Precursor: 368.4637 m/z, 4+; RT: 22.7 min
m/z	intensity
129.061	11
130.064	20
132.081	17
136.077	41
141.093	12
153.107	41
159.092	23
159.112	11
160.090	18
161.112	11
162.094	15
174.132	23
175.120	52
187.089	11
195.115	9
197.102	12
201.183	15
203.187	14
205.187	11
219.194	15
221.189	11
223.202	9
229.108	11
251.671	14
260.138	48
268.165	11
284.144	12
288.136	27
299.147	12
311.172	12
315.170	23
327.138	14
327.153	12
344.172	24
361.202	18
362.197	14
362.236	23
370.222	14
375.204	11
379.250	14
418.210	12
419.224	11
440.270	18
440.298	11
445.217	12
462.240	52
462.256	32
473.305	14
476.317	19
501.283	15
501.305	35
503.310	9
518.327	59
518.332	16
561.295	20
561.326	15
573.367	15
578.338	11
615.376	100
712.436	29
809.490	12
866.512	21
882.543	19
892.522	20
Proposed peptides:
* (itraq8)-GRPPPTVTWR (confidence 99%)
Modifications: an iTRAQ 8-plex tag on the N-terminus
Monoisotopic mass: 1469.8410 Da
Precursor error: -10.4 ppm
Cleavages seen: 8 of 9
Protein's organism: Felis catus
Peak labels:
129.061	11	?
130.064	20	?
132.081	17	?
136.077	41	?
141.093	12	?
153.107	41	?
159.092	23	immonium W
159.112	11	?
160.090	18	?
161.112	11	?
162.094	15	?
174.132	23	?
175.120	52	y1
187.089	11	?
195.115	9	?
197.102	12	?
201.183	15	?
203.187	14	?
205.187	11	?
219.194	15	?
221.189	11	?
223.202	9	?
229.108	11	?
251.671	14	?
260.138	48	?
268.165	11	?
284.144	12	?
288.136	27	?
299.147	12	?
311.172	12	?
315.170	23	?
327.138	14	?
327.153	12	?
344.172	24	y2-NH3
361.202	18	y2
362.197	14	?
362.236	23	b1
370.222	14	?
375.204	11	?
379.250	14	?
418.210	12	?
419.224	11	?
440.270	18	?
440.298	11	?
445.217	12	y3-NH3
462.240	52	y3
462.256	32	?
473.305	14	?
476.317	19	?
501.283	15	?
501.305	35	b2-NH3
503.310	9	?
518.327	59	?
518.332	16	b2
561.295	20	?
561.326	15	?
573.367	15	?
578.338	11	?
615.376	100	b3
712.436	29	b4
809.490	12	b5
866.512	21	?
882.543	19	?
892.522	20	b6-H2O

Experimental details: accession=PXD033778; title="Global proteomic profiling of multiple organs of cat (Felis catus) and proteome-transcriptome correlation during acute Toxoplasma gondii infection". The sample was taken from Felis catus. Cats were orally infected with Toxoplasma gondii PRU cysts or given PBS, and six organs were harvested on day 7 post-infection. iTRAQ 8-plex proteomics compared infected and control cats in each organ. Conditions of this sample: time: 7 days post-infection. Proteins were subjected to digestion with trypsin. Spectrometer: TripleTOF 5600.